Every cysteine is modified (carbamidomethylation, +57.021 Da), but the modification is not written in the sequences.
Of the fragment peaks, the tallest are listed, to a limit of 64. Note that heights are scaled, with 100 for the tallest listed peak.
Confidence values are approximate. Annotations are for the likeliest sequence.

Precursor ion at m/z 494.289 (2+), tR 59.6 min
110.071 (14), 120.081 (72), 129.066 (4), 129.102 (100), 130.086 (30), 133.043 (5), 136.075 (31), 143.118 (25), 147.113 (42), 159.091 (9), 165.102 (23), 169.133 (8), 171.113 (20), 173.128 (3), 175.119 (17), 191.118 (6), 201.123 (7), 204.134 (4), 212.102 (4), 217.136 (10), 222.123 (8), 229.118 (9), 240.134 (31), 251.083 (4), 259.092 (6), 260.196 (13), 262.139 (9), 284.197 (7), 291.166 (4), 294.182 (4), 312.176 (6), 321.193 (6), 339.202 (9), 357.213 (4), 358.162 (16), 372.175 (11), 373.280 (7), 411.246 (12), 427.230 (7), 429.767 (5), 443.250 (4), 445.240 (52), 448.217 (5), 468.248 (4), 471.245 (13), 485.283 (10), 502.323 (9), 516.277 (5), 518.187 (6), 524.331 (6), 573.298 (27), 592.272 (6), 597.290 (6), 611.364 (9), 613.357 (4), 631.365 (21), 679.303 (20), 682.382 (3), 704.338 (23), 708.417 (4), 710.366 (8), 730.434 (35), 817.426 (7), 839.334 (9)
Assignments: y(1) (147.11); y(2) (260.20); y(3) (373.28); y(4) (502.32); y(5) (631.37); y(6) (730.43); y(7)^2+ (429.77); b(3) (357.21); y(1)-H2O (129.10); y(1)-NH3 (130.09); y(5)-H2O (613.36); b(2)-H2O (240.13); b(3)-H2O (339.20); b(4)-H2O (468.25); b(5)-H2O (597.29); b(6)-H2O (710.37); precursor-H2O^2+ (485.28); internal VEE (358.16); internal EEL (372.18); internal VEEL (471.25)
Call: EKVEELIK (confidence 99%)
Elemental formula: C44H78N10O15; Share of listed intensity explained: 42%; Bond coverage: 7 of 7; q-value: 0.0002; Organism: Mus musculus; Measured neutral mass: 986.563 Da; Residues the ladder does not order: none
Another precursor seems to contribute: AVIMGAPGSGK (2+), giving b(2) (171.11); y(2) (204.13); b(3) (284.20); y(3) (291.17); y(5) (445.24); y(6) (516.28); y(7) (573.30); y(8) (704.34); y(9) (817.43)

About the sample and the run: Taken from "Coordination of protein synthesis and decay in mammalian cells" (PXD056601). Organism: Mus musculus. Digest: trypsin. The measurements used Orbitrap Exploris 480 as the mass spectrometer and HCD for fragmentation.